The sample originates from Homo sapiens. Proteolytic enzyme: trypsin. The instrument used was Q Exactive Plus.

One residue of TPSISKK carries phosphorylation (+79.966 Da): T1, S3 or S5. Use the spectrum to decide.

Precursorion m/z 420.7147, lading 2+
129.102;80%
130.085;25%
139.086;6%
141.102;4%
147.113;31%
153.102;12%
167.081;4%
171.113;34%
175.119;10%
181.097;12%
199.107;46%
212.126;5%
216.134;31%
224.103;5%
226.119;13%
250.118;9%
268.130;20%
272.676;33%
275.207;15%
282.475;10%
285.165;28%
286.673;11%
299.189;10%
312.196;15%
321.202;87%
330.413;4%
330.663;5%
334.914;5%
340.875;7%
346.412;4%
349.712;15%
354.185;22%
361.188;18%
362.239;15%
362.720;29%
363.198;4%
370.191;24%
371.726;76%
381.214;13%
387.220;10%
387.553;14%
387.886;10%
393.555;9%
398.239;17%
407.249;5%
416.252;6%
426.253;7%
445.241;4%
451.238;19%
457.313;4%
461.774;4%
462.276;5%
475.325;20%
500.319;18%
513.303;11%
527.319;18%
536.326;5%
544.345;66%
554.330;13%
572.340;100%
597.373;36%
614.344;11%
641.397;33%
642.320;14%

For b2 at 199.107, y6++ at 370.191 and y5 at 642.320, S3 gives a match and placement on T1 gives none. The site that agrees with y3 at 362.239 and y4 at 475.325 is S3 and not S5. The modified residue is S3: TPS[Phospho]ISKK.

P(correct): 0.99
Fragment matches: 147.113 y1, 275.207 y2, 362.239 y3, 475.325 y4, 642.320 y5, 370.191 y6++, 199.107 b2, 129.102 y1-H2O, 130.085 y1-NH3, 457.313 y4-H2O, 544.345 y5-H3PO4, 272.676 y5-H3PO4++, 641.397 y6-H3PO4, 321.202 y6-H3PO4++, 361.188 y6-H2O++, 181.097 b2-H2O, 268.130 b3-H3PO4, 381.214 b4-H3PO4, 171.113 a2, 371.726 p-H3PO4++, 216.134 int. SK